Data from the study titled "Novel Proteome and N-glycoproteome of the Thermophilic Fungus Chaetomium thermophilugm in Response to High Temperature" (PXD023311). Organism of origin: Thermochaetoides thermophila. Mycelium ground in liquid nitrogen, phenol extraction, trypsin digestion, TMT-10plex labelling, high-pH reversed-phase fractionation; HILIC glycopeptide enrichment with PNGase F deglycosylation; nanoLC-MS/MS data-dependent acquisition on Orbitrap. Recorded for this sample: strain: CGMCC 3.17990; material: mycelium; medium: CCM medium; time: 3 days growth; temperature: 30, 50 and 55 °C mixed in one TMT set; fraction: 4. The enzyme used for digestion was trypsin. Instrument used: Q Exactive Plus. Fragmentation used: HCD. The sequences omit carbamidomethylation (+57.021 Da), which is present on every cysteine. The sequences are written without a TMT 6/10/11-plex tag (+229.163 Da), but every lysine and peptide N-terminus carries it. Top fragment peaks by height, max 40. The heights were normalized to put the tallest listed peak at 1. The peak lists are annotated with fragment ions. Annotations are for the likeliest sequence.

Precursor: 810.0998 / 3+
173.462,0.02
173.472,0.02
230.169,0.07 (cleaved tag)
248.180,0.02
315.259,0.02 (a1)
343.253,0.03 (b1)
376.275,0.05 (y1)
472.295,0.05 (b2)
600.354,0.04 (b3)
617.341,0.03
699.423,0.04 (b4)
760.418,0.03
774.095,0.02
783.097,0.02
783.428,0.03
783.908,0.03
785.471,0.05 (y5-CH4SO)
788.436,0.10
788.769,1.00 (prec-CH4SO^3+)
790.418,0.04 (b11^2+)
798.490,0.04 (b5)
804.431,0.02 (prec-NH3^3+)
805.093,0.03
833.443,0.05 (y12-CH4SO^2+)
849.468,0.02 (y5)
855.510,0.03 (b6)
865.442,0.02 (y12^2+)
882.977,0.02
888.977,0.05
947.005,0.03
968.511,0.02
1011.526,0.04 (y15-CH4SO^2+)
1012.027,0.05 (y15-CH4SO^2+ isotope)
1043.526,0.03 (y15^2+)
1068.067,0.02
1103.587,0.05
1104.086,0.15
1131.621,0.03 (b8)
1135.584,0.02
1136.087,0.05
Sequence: LEQVVGFEYERPQM[+15.9949]TK
Chance of being right: 99%
Next best: none close
Modified residues: oxidation on M14
Elemental formula: C103[13C]8H176N24[15N]2O32S
Precursor error: -4.0 ppm
Share of listed intensity explained: 69%
Backbone bonds with an ion: 9 of 15
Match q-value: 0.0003
Protein's organism: Chaetomium thermophilum
Residues the ladder does not order: F7-E8, Y9-R11, P12-T15